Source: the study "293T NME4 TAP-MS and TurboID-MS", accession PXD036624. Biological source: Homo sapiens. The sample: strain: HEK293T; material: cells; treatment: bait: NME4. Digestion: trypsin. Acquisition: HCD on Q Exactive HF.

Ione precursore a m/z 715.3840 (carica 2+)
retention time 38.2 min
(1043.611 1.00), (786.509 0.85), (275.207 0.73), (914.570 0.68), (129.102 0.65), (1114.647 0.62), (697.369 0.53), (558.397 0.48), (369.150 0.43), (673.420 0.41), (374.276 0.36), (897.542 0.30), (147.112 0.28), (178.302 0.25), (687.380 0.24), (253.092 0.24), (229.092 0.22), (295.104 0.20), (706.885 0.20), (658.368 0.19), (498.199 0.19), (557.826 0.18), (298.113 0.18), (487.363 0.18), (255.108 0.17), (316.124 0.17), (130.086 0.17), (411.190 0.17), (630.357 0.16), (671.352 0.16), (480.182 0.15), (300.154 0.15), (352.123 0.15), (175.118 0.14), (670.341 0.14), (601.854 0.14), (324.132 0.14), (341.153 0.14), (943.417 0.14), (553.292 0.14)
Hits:
1. GGGGSAEQLDALVKK, 99%
Modifications: none | Error: -2.7 ppm | Bond coverage: 12 of 14 | Taxon: Homo sapiens | Observed mass: 1428.753 Da | Specificity: one end was not made by the enzyme | Stretches of unproven order: none
Interpreted peaks:
| m/z | ion |
|---|---|
| 129.10 | y1-H2O |
| 130.09 | y1-NH3 |
| 147.11 | y1 |
| 229.09 | b4 |
| 275.21 | y2 |
| 298.11 | b5-H2O |
| 300.15 | int LDA |
| 316.12 | b5 |
| 369.15 | b6-H2O |
| 374.28 | y3 |
| 487.36 | y4 |
| 498.20 | b7-H2O |
| 557.83 | y10 2+ |
| 558.40 | y5 |
| 658.37 | y13 2+ |
| 673.42 | y6 |
| 786.51 | y7 |
| 897.54 | y8-NH3 |
| 914.57 | y8 |
| 943.42 | b11 |
| 1043.61 | y9 |
| 1114.65 | y10 |